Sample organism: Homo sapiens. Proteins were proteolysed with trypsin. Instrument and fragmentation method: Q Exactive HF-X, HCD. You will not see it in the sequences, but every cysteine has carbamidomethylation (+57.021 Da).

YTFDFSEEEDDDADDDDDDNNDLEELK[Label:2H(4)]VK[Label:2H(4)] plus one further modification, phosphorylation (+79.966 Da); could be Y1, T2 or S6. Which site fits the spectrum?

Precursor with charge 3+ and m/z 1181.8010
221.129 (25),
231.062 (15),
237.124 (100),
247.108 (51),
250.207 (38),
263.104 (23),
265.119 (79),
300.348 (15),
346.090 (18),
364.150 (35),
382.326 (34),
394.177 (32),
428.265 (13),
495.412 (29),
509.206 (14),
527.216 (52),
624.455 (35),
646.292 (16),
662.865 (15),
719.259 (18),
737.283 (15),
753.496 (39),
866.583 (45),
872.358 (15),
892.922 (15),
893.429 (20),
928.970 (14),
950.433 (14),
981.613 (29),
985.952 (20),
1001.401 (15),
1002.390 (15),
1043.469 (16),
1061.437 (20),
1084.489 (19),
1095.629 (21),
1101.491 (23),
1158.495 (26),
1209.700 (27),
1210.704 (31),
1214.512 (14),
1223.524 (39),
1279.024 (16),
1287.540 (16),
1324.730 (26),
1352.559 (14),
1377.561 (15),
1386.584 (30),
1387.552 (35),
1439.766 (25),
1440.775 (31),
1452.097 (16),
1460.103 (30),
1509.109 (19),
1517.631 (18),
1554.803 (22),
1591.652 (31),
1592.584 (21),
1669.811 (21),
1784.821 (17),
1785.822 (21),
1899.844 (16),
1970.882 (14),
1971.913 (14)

For b(2) at 265.119, b(4) at 527.216 and y(25)^2+ at 1509.109, S6 gives a match and placement on T2 gives none. With the modification on S6 there is a fit to b(2) at 265.119, b(4) at 527.216 and y(25)^2+ at 1509.109; with it on Y1 there is not. S6 is the site: YTFDFS[Phospho]EEEDDDADDDDDDNNDLEELK[Label:2H(4)]VK[Label:2H(4)].

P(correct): 99%
Marked peaks: a(2) 237.124 | b(2) 265.119 | b(4) 527.216 | b(2)-18 247.108 | y(7) 866.583 | y(6) 753.496 | y(2) 250.207 | y(5) 624.455 | internal-TFD 364.150 | y(3) 382.326 | b(3)-18 394.177 | y(10) M+1 1210.704 | y(12) M+1 1440.775 | y(24)-98^2+ 1386.584 | y(25)-98^2+ 1460.103 | y(8) 981.613 | y(4) 495.412 | y(10) 1209.700 | y(11) 1324.730 | y(20)^2+ 1158.495 | y(12) 1439.766 | internal-FD 263.104 | y(15) M+1 1785.822 | y(14) 1669.811 | y(17)^2+ 985.952 | y(15)^2+ M+1 893.429 | y(25)^2+ 1509.109 | y(26)-98^2+ 1517.631 | internal-DDD 346.090 | y(15) 1784.821 | y(16) 1899.844 | y(18)^2+ 1043.469 | y(22)-17^2+ 1279.024 | y(22)^2+ 1287.540 | b(8)-98 1001.401 | b(7)-98 872.358 | y(15)^2+ 892.922 | internal-DD 231.062 | y(11)^2+ 662.865 | y(17) 1970.882 | b(4)-18 509.206 | y(16)^2+ 950.433 | y(21)-17^2+ 1214.512